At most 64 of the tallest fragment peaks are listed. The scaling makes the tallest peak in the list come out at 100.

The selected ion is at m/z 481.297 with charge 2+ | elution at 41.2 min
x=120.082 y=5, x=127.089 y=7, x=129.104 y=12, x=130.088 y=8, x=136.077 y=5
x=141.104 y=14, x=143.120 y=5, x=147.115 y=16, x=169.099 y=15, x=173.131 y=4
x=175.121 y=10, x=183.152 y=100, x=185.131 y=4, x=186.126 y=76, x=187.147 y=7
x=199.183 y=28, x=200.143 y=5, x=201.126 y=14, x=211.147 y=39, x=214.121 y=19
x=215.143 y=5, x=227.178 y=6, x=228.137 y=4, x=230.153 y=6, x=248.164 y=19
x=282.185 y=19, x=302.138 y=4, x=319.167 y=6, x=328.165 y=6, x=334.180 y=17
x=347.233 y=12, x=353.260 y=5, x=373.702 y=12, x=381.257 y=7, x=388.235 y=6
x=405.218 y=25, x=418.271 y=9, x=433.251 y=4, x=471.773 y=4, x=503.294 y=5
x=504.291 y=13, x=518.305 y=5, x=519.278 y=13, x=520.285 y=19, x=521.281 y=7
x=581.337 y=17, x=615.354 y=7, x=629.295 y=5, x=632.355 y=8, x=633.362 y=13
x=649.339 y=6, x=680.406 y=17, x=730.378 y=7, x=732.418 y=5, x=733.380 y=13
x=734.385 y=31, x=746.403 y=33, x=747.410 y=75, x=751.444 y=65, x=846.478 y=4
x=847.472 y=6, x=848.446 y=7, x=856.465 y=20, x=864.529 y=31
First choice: PLAVYAVTK
Assignment confidence: 99%
Modified residues: none; Backbone bonds with an ion: 8 of 8; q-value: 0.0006; Protein match: Pyruvate dehydrogenase E1 component subunit alpha (pdhA, A0AAW9K911); Location: 240-248; Precursor neutral mass: 960.579 Da; Termini: one end was not made by the enzyme
Ion assignments: 129.10 y1-H2O, 130.09 y1-NH3, 136.08 Y immonium, 147.12 y1, 183.15 a2, 201.13 y4-NH3++, 211.15 b2, 230.15 y2-H2O, 248.16 y2, 282.19 b3, 334.18 int AVY, 347.23 y3, 353.26 a4, 381.26 b4, 405.22 int AVYA, 418.27 y4, 433.25 int VYAV, 581.34 y5, 615.35 b6, 680.41 y6, 751.44 y7, 864.53 y8

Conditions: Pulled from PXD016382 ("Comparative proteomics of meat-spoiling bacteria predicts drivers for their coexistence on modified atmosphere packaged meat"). Conditions of this sample: material: bacterial cells; medium: meat simulation medium; time: exponential growth phase. enzyme=trypsin. Setup: Q Exactive HF-X, HCD.